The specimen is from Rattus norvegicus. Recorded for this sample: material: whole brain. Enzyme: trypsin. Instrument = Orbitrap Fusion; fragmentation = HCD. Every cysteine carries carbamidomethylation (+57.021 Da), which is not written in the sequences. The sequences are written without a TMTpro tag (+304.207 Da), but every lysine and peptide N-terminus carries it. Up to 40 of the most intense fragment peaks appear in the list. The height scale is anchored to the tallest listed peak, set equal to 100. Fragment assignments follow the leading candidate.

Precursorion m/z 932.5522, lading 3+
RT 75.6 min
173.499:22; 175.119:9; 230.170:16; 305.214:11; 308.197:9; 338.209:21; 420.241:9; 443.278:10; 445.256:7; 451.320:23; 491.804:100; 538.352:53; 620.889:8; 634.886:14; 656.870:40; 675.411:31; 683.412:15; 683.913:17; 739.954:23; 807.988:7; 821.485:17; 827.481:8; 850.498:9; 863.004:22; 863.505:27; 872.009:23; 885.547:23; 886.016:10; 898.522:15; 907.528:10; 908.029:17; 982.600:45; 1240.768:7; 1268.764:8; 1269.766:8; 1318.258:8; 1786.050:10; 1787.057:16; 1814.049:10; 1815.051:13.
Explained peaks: 305.21 tag ion; 308.20 int. PPL; 338.21 y3++; 443.28 y5++; 445.26 int. PPLH; 451.32 y1+; 491.80 y6++; 538.35 y2+; 634.89 b8++; 675.41 y3+; 683.41 b9++; 683.91 b9++ M+1; 739.95 b10++; 821.49 b11++; 863.00 b12-H2O++; 863.51 b12-NH3++; 872.01 b12++; 885.55 y5+; 898.52 b13-H2O++; 907.53 b13++; 908.03 b13++ M+1; 982.60 y6+; 1240.77 a8+; 1268.76 b8+; 1269.77 b8+ M+1; 1786.05 a13+; 1787.06 a13+ M+1; 1814.05 b13+; 1815.05 b13+ M+1
Match: QLVRPEQLPIYTAPPLHSK
Match confidence: very strong, 99%
Other candidates: n/a
Cleavages seen: 10 of 18 | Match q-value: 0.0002 | Order taken from the database: Q1-L8, P15-L16